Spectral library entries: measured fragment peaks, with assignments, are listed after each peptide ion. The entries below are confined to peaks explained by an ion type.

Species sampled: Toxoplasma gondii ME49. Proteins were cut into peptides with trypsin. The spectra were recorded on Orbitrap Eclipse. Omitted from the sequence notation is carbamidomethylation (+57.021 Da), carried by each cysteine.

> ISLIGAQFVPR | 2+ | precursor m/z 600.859
86.096  45 [immonium L/I]
120.080  4 [immonium F]
173.129  7 [a2]
183.112  8 [b2-H2O]
201.123  12 [b2]
272.172  13 [y2]
296.197  28 [b3-H2O]
314.207  9 [b3]
371.239  6 [y3]
444.260  5 [y8²⁺]
518.301  8 [y4]
646.365  7 [y5]
717.408  6 [y6]
774.427  100 [y7]
887.511  43 [y8]
1000.600  14 [y9]
1087.619  19 [y10]
Est. probability: 99%

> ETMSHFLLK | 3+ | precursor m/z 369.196
84.044  81 [immonium E-H2O]
84.080  100 [immonium K-NH3]
86.096  69 [immonium L/I]
102.055  18 [a1]
104.052  84 [immonium M]
110.071  67 [immonium H]
120.080  71 [immonium F]
129.102  86 [y1-H2O]
130.086  83 [y1-NH3]
147.113  81 [y1]
197.103  16 [int. SH-CO]
213.086  11 [b2-H2O]
225.098  74 [int. SH]
233.165  17 [int. FL-CO]
257.140  12 [int. HF-CO]
260.197  38 [y2]
261.160  16 [int. FL]
285.135  18 [int. HF]
329.208  19 [y5²⁺]
354.156  12 [int. SHF-H2O]
356.140  16 [int. MSH]
372.167  67 [int. SHF]
372.724  21 [y6²⁺]
373.280  17 [y3]
485.250  29 [int. SHFL]
503.208  15 [int. MSHF]
520.350  32 [y4]
744.439  14 [y6]
Est. probability: 99%

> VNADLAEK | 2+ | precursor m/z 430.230
84.081  15 [immonium K-NH3]
86.096  30 [immonium L/I]
87.055  7 [immonium N]
129.102  27 [y1-H2O]
130.086  18 [y1-NH3]
147.113  44 [y1]
158.093  9 [int. NA-CO]
185.129  11 [int. LA]
186.088  35 [int. NA]
186.124  19 [a2]
197.093  40 [b2-NH3]
201.088  11 [int. AE]
201.124  6 [int. DL-CO]
214.119  55 [b2]
229.119  11 [int. DL]
258.146  47 [y2-H2O]
276.156  53 [y2]
300.157  42 [int. ADL]
301.116  30 [int. NAD]
314.172  7 [int. LAE]
347.194  74 [y3]
371.194  16 [int. ADLA]
383.158  9 [b4-NH3]
414.200  19 [int. NADL]
460.279  71 [y4]
575.306  36 [y5]
646.343  86 [y6]
743.359  56 [y7-NH3]
760.386  100 [y7]
Est. probability: 99%

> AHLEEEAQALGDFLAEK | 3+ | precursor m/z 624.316
120.080  13 [immonium F]
129.102  6 [y1-H2O]
147.112  9 [y1]
200.102  15 [int. AQ]
209.103  17 [b2]
258.144  7 [y2-H2O]
276.155  8 [y2]
320.124  14 [int. GDF]
322.187  15 [b3]
347.192  25 [y3]
355.160  7 [b6²⁺]
381.673  6 [b7-H2O²⁺]
390.679  18 [b7²⁺]
433.209  9 [int. LGDF]
451.229  11 [b4]
454.709  10 [b8²⁺]
460.277  9 [y4]
490.227  7 [b9²⁺]
580.273  22 [b5]
607.340  22 [y5]
709.315  66 [b6]
722.372  12 [y6]
762.345  7 [b7-H2O]
779.394  100 [y7]
892.478  41 [y8]
908.411  33 [b8]
963.512  31 [y9]
979.447  38 [b9]
Est. probability: 90%

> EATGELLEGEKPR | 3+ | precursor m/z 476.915
102.054  27 [a1]
159.075  21 [int. TG]
173.091  27 [a2]
175.118  36 [y1]
183.076  20 [b2-H2O]
187.071  30 [int. GE]
272.171  24 [y2]
288.118  20 [int. TGE]
300.155  23 [int. GEL]
400.268  21 [y3]
414.732  25 [y7²⁺]
471.275  17 [y8²⁺]
564.305  30 [y10²⁺]
586.330  81 [y5]
715.373  100 [y6]
828.455  53 [y7]
941.538  20 [y8]
Est. probability: 99%